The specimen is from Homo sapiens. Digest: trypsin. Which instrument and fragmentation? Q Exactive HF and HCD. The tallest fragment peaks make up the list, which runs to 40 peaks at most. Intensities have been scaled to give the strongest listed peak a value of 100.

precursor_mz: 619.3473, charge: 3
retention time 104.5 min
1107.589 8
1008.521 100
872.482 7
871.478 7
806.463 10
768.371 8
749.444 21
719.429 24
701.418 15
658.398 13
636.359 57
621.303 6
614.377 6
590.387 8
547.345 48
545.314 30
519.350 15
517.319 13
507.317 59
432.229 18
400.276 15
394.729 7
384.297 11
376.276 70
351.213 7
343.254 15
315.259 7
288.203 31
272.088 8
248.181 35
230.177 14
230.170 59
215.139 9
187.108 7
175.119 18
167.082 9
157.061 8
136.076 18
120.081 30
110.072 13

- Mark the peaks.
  {"Imm-F": 120.081, "intact tag": 230.170, "a1": 315.259, "b1": 343.254, "y1": 376.276, "b2": 400.276, "y2": 507.317, "a3": 519.350, "b3": 547.345, "y3": 636.359, "b5-H2O": 701.418, "b5": 719.429, "y4": 749.444, "b6": 806.463, "b8": 1008.521, "b9": 1107.589}

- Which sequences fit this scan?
  (tmt)-LGFATSSDVIEMK(tmt) (confidence 0.99)
Looks chimeric with: (tmt)-DSLLQDGEFSMDLR, charge 3, m/z 618.98; its peaks: y1 175.119, y2 288.203, b2 432.229, b3 545.314, y5 621.303, b4 658.398, y6 768.371